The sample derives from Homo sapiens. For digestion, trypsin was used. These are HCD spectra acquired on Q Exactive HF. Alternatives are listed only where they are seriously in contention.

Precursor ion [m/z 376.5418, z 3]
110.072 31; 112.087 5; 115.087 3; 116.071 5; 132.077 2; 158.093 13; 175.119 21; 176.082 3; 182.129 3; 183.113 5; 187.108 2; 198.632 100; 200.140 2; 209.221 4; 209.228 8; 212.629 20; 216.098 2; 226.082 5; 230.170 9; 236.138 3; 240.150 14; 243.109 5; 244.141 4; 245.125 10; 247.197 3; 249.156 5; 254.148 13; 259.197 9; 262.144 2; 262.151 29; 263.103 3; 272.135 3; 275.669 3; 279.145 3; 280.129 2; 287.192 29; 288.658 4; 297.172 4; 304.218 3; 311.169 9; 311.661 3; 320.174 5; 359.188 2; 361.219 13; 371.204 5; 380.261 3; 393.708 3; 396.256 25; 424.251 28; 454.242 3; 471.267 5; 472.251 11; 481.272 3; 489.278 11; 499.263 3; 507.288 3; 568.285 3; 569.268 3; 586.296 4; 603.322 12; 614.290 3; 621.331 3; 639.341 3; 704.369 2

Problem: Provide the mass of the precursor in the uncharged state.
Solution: Computed: 1126.604 Da. Method: (m/z − 1.00728) × 3.

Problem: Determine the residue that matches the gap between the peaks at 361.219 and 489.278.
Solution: Between the peaks lies a gap of 128.059, matching glutamine (Q), for which the residue mass is 128.059.

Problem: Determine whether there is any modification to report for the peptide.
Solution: Yes. Modification entry: a TMT 6/10/11-plex tag on the N-terminus.

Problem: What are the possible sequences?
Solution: (+229.16)-GHTNQVSR
Assignment confidence: very high, 99%

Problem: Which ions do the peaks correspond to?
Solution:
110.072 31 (immonium H); 112.087 5 (immonium R-NH3); 115.087 3 (n/a); 116.071 5 (n/a); 132.077 2 (n/a); 158.093 13 (y1-NH3); 175.119 21 (y1); 176.082 3 (n/a); 182.129 3 (n/a); 183.113 5 (n/a); 187.108 2 (internal-VS); 198.632 100 (n/a); 200.140 2 (n/a); 209.221 4 (n/a); 209.228 8 (n/a); 212.629 20 (b2++); 216.098 2 (internal-TN); 226.082 5 (n/a); 230.170 9 (tag ion); 236.138 3 (y4-H2O++); 240.150 14 (n/a); 243.109 5 (internal-NQ); 244.141 4 (y2-H2O); 245.125 10 (y2-NH3); 247.197 3 (n/a); 249.156 5 (n/a); 254.148 13 (b3-H2O++); 259.197 9 (a1); 262.144 2 (n/a); 262.151 29 (y2); 263.103 3 (n/a); 272.135 3 (n/a); 275.669 3 (n/a); 279.145 3 (n/a); 280.129 2 (n/a); 287.192 29 (b1); 288.658 4 (n/a); 297.172 4 (n/a); 304.218 3 (n/a); 311.169 9 (b4-H2O++); 311.661 3 (b4-NH3++); 320.174 5 (b4++); 359.188 2 (n/a); 361.219 13 (y3); 371.204 5 (n/a); 380.261 3 (n/a); 393.708 3 (n/a); 396.256 25 (a2); 424.251 28 (b2); 454.242 3 (n/a); 471.267 5 (y4-H2O); 472.251 11 (y4-NH3); 481.272 3 (n/a); 489.278 11 (y4); 499.263 3 (n/a); 507.288 3 (b3-H2O); 568.285 3 (n/a); 569.268 3 (n/a); 586.296 4 (y5-NH3); 603.322 12 (y5); 614.290 3 (n/a); 621.331 3 (b4-H2O); 639.341 3 (b4); 704.369 2 (y6)

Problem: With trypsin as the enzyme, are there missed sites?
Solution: None were missed.

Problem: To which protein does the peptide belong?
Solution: WD repeat-containing protein 1 (WDR1, O75083), residues 363 to 370.